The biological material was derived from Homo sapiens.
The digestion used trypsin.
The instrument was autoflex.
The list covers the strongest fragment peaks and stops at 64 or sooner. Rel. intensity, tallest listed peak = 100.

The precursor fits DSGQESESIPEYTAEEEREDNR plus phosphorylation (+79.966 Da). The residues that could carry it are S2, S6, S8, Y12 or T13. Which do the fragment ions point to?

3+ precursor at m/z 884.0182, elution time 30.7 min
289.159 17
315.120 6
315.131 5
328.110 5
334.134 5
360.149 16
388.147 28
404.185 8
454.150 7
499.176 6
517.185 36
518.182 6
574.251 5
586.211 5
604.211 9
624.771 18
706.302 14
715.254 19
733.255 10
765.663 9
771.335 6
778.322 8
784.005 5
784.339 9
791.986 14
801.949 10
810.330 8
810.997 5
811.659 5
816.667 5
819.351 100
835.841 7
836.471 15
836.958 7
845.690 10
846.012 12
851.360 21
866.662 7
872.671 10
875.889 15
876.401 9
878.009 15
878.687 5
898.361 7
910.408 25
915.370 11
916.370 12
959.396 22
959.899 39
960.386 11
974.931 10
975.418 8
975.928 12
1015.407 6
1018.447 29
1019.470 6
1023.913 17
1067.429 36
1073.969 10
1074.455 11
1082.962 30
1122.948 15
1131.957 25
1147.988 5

Judged by b7 at 733.255, y15²⁺ at 959.396 and y16²⁺ at 1023.913, the fit is to S8 and not to S6. The observation of y11²⁺ at 706.302, y13²⁺ at 819.351 and y14²⁺ at 875.889 is consistent with S8 and inconsistent with Y12. S8 fits y10²⁺ at 624.771, y13²⁺ at 819.351 and y14²⁺ at 875.889; the alternative, T13, fails to. The site of modification is S8; the peptide is DSGQESES[Phospho]IPEYTAEEEREDNR.

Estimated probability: 0.99
Matched peaks:
* 819.35 = y13²⁺
* 959.90 = y15²⁺ iso1
* 1067.43 = y17²⁺
* 517.19 = b5
* 1082.96 = y18-H3PO4²⁺
* 1018.45 = y17-H3PO4²⁺
* 388.15 = b4
* 1131.96 = y18²⁺
* 910.41 = y15-H3PO4²⁺
* 959.40 = y15²⁺
* 851.36 = precursor-H3PO4³⁺
* 715.25 = b7-H2O
* 624.77 = y10²⁺
* 289.16 = y2
* 1023.91 = y16²⁺
* 360.15 = a4
* 875.89 = y14²⁺
* 1122.95 = y18-H2O²⁺
* 878.01 = precursor-H2O³⁺
* 706.30 = y11²⁺
* 916.37 = b9-H3PO4 iso1
* 915.37 = b9-H3PO4
* 733.26 = b7
* 974.93 = y16-H3PO4²⁺
* 604.21 = b6
* 810.33 = y13-H2O²⁺
* 404.19 = y3
* 499.18 = b5-H2O
* 1015.41 = y16-NH3²⁺
* 574.25 = y9²⁺
* 586.21 = b6-H2O